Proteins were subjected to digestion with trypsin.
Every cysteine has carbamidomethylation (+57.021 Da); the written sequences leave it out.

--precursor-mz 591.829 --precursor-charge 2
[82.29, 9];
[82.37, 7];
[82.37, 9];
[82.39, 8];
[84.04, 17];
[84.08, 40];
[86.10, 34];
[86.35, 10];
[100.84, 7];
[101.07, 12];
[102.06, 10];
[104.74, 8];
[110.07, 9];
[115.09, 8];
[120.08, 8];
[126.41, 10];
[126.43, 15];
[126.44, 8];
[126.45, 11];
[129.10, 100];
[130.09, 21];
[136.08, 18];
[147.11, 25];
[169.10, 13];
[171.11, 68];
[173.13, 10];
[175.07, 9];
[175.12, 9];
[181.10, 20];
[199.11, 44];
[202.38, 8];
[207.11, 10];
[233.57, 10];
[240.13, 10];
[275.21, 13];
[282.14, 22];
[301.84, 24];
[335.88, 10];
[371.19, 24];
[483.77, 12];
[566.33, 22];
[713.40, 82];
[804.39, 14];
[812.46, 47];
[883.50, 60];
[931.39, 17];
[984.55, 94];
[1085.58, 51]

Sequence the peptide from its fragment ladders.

The precursor appears at m/z 591.829 with charge 2+; its neutral mass is 1181.643 Da.

Take water plus a proton (19.018) as the start and read the y series from the C-terminus:
y1 147.11: +128.09 = K
y2 275.21: +128.10 = K
y4 566.33: +291.12 = a gap that may be Q + Y (this step gives no order)
y5 713.40: +147.07 = F
y6 812.46: +99.06 = V
y7 883.50: +71.04 = A
y8 984.55: +101.05 = T
y9 1085.58: +101.03 = T
Step from the final y ion to the whole peptide (MH+): 97.07 = P

b series, read from the N-terminus, beginning at a proton (1.007):
b2 199.11: +198.10 = a gap that may be P + T (this step gives no order)
b4 371.19: +172.08 = a gap that may be A + T (this step gives no order)

Combined: PTTAVF<291.12>KK. These steps give only the mass of each gap.

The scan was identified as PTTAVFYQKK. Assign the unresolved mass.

The gap of 291.12 is YQ, calculated 291.122.
The whole peptide comes to 1181.644 Da, against 1181.643 measured.

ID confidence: 99%
Annotated peaks: 147.11 y1; 275.21 y2; 566.33 y4; 713.40 y5; 812.46 y6; 883.50 y7; 984.55 y8; 1085.58 y9; 199.11 b2; 371.19 b4; 129.10 y1-H2O; 130.09 y1-NH3; 483.77 y8-H2O++; 181.10 b2-H2O; 282.14 b3-H2O; 171.11 a2; 84.04 Q-NH3 immonium; 84.08 K-NH3 immonium; 101.07 Q immonium; 120.08 F immonium; 136.08 Y immonium